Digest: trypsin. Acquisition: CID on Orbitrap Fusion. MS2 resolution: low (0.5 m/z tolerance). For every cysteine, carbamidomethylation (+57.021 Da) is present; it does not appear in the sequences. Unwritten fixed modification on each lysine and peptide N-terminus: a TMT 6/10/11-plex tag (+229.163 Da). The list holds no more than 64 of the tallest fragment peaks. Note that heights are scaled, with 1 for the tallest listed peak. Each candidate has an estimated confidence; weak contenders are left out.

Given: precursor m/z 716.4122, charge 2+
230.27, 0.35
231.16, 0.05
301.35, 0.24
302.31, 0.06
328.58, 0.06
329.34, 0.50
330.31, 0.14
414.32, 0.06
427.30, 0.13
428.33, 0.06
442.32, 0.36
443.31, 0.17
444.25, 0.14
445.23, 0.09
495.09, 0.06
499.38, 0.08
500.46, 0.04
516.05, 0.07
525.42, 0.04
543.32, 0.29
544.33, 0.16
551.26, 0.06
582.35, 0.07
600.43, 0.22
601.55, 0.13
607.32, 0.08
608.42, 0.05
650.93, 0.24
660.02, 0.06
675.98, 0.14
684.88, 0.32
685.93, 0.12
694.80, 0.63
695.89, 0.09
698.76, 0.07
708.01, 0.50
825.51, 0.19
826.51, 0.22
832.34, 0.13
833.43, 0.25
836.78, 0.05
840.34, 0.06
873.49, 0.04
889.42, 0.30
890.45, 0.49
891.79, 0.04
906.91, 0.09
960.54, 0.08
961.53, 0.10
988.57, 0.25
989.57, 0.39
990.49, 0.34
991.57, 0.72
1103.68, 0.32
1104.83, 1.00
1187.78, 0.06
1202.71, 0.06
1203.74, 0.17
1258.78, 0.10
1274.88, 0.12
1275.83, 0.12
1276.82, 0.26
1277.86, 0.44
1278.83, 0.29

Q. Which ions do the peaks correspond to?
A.
444.25	y4+
607.32	y5+
832.34	y7+
889.42	y8+
990.49	y9+
1103.68	y10+
329.34	b1+
442.32	b2+
543.32	b3+
600.43	b4+
825.51	b6+
988.57	b7+
427.30	y4-NH3+
525.42	b3-H2O+
582.35	b4-H2O+
301.35	a1+
414.32	a2+
960.54	a7+

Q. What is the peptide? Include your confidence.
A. VLTGPQYPTAR
Match probability: 0.99

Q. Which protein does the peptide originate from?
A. Exosome complex exonuclease RRP44 (PAPYR_4419, A0ABQ8ULG3), residues 1056 to 1066.

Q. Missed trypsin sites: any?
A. No missed cleavages.